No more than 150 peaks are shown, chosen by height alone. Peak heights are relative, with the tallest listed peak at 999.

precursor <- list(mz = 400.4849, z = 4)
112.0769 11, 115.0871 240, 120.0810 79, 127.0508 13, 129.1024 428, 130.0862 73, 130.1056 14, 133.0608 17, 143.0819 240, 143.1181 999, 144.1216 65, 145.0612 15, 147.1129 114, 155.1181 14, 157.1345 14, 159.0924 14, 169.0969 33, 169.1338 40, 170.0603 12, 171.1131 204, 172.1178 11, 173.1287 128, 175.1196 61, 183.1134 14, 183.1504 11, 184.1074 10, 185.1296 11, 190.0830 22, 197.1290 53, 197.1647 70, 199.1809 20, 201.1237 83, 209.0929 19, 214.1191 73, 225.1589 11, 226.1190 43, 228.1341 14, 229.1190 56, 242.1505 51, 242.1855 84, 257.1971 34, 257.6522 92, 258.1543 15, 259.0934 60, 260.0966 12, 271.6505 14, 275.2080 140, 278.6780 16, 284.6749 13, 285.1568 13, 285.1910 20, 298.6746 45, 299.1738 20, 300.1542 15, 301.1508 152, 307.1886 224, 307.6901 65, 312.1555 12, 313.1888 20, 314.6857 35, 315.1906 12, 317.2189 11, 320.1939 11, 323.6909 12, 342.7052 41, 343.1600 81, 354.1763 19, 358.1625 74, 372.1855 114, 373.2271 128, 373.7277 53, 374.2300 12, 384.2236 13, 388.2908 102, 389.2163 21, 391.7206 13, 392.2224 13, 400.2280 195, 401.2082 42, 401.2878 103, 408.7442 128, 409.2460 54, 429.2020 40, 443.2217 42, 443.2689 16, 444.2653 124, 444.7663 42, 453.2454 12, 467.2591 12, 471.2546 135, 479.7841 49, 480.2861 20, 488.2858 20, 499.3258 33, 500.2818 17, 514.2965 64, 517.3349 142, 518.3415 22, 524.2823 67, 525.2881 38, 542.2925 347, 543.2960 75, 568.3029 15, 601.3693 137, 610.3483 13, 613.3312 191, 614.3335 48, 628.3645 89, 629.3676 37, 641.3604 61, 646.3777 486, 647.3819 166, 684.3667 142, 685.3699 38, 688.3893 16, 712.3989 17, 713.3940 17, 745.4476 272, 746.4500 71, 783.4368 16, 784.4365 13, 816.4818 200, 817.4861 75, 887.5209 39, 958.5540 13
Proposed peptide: (cam)-GIDKAVAAAVEELKK 0.45 / GID(cam)KAVAAAVEELKK 0.30 / something else 0.25
The peaks do not settle the modification site.
Neutral mass: 1597.910 Da
Fragment ions (top candidate): 129.1024 = y(1)-H2O, 130.0862 = y(1)-NH3, 130.1056 = y(1)-H2O M+1, 147.1129 = y(1), 214.1191 = internal-AAA, 228.1341 = b(2), 242.1505 = internal-AVA, 257.1971 = y(2)-H2O, 271.6505 = b(5)++, 275.2080 = y(2), 300.1542 = internal-AVE, 313.1888 = internal-AVAA, 314.6857 = y(5)-H2O++, 315.1906 = y(5)-H2O++ M+1, 320.1939 = y(9)+++, 323.6909 = y(5)++, 343.1600 = b(3), 358.1625 = internal-VEE, 373.2271 = y(6)++, 373.7277 = y(6)++ M+1, 374.2300 = y(6)++ M+2, 388.2908 = y(3), 392.2224 = b(8)++, 408.7442 = y(7)++, 409.2460 = y(7)++ M+1, 444.2653 = y(8)++, 444.7663 = y(8)++ M+1, 453.2454 = b(4)-H2O, 471.2546 = b(4), 479.7841 = y(9)++, 480.2861 = y(9)++ M+1, 499.3258 = y(4)-H2O, 514.2965 = a(5), 517.3349 = y(4), 518.3415 = y(4) M+1, 524.2823 = b(5)-H2O, 525.2881 = b(5)-H2O M+1, 542.2925 = b(5), 543.2960 = b(5) M+1, 628.3645 = y(5)-H2O, 629.3676 = y(5)-H2O M+1, 641.3604 = b(6), 646.3777 = y(5), 647.3819 = y(5) M+1, 712.3989 = b(7), 745.4476 = y(6), 746.4500 = y(6) M+1, 783.4368 = b(8), 784.4365 = b(8) M+1, 816.4818 = y(7), 817.4861 = y(7) M+1, 887.5209 = y(8), 958.5540 = y(9)

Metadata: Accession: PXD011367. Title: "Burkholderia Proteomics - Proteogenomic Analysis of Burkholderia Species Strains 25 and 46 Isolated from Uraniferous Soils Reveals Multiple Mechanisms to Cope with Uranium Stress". The specimen is from Burkholderia sp. H5.7(2011). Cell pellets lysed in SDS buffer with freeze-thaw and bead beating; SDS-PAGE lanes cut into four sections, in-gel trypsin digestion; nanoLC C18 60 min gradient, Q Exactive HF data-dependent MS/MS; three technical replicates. Sample details: strain: SRS-46; genome: SAMN08567954; material: cells; treatment: untreated (no uranium); dose: 0 µM uranium; time: 1 day; medium: 4 M medium with 0.04% yeast extract. enzyme=trypsin.